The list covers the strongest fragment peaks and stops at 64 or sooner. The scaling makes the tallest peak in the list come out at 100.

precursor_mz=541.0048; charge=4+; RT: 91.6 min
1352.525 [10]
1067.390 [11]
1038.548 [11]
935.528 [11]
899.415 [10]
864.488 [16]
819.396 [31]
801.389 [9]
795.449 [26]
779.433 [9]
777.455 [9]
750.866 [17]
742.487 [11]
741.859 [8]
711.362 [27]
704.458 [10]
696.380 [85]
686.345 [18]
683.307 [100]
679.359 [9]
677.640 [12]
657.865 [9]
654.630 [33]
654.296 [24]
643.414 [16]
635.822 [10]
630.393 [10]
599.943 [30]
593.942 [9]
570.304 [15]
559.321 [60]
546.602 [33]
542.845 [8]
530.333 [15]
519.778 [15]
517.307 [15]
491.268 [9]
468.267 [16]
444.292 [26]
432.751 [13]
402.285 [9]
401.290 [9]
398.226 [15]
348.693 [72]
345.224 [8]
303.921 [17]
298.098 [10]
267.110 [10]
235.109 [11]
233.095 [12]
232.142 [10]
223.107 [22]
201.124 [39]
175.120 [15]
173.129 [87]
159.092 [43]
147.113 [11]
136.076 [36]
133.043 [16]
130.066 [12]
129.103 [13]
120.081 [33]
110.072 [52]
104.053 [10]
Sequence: ISYC[+57.0215]HETMTGWVHDVLGR [0.99]
Modified residues: carbamidomethylation on C4
Precursor error: +0.9 ppm
Explained intensity: 72%
Backbone bonds with an ion: 17 of 17
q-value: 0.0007
Protein match: Dipeptidyl peptidase 1 (Ctsc, P97821)
Position in protein: 115-132
Precursor neutral mass: 2159.990 Da
Termini: one end was not made by the enzyme
Residues whose order the peaks leave open: none
Fragment assignments:
ion	m/z
imm. M	104.053
imm. H	110.072
imm. C(cam)	133.043
imm. Y	136.076
imm. W	159.092
a2	173.129
y1	175.120
b2	201.124
y2	232.142
internal TM	233.095
internal HE	267.110
internal C[+57.0215]H	298.098
y3	345.224
y6^2+	348.693
y7^2+	398.226
y4	444.292
y8^2+	491.268
y9^2+	519.778
y14^3+	546.602
y5	559.321
y10^2+	570.304
y15^3+	599.943
y11^2+	635.822
y16^3+	654.296
y16^3+ isotope	654.630
y6-NH3	679.359
y17^3+	683.307
y12^2+	686.345
y6	696.380
y13-H2O^2+	741.859
y13^2+	750.866
y7	795.449
y14^2+	819.396
y15^2+	899.415
y9	1038.548

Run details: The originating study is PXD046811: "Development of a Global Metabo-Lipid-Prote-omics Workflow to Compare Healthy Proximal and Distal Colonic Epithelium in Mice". Organism of origin: Mus musculus. The sample: genotype: wild type; health: healthy. The enzyme used for digestion was trypsin. Instrument: Q Exactive HF-X (fragmentation by HCD).